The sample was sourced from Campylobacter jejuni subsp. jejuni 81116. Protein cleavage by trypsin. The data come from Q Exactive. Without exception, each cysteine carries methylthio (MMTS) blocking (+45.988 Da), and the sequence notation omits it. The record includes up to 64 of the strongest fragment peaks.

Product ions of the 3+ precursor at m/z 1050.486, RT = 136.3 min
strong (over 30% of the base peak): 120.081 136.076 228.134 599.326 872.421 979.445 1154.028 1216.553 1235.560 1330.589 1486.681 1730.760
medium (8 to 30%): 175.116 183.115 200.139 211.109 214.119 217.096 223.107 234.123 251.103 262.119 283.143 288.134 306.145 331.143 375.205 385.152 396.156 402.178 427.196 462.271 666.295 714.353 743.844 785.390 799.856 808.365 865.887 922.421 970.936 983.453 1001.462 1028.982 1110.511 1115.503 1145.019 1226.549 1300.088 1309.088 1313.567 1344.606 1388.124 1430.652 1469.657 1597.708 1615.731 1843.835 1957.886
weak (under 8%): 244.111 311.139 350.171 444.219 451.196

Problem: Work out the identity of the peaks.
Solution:
462.271	y4
599.326	y5
714.353	y6
785.390	y7
872.421	y8
1001.462	y9
666.295	y12^2
1430.652	y13
1615.731	y15
808.365	y15^2
1730.760	y16
865.887	y16^2
1843.835	y17
922.421	y17^2
1957.886	y18
979.445	y18^2
1028.982	y19^2
1110.511	y20^2
1154.028	y21^2
1235.560	y22^2
1309.088	y23^2
228.134	b2
375.205	b3
1344.606	b24^2
1388.124	b25^2
983.453	y9-18
1313.567	y12-18
1469.657	y14-18
1597.708	y15-18
799.856	y15-17^2
970.936	y18-17^2
1145.019	y21-18^2
1226.549	y22-18^2
1300.088	y23-18^2
211.109	b2-17
200.139	a2
214.119	internal VN
223.107	internal YS-28
234.123	internal NF-28
251.103	internal YS
262.119	internal NF
283.143	internal FY-28
288.134	internal FSA-18
306.145	internal FSA
311.139	internal FY
350.171	internal SYV
120.081	immonium F
136.076	immonium Y

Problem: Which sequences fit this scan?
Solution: LNFSAFYSYVNLDQGVNTDESADHSTVR
ID confidence: almost certain

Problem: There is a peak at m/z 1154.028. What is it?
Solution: The signal at m/z 1154.028 is annotated y21^2: the last 21 residues (SYVNLDQGVNTDESADHSTVR), charge 2+.

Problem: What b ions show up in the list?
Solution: b2, b3, b24 and b25.

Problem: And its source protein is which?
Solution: Major outer membrane protein (cmp, J9PEK9), residues 391 to 418.

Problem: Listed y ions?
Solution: y4, y5, y6, y7, y8, y9, y12, y13, y15, y16, y17, y18, y19, y20, y21, y22 and y23.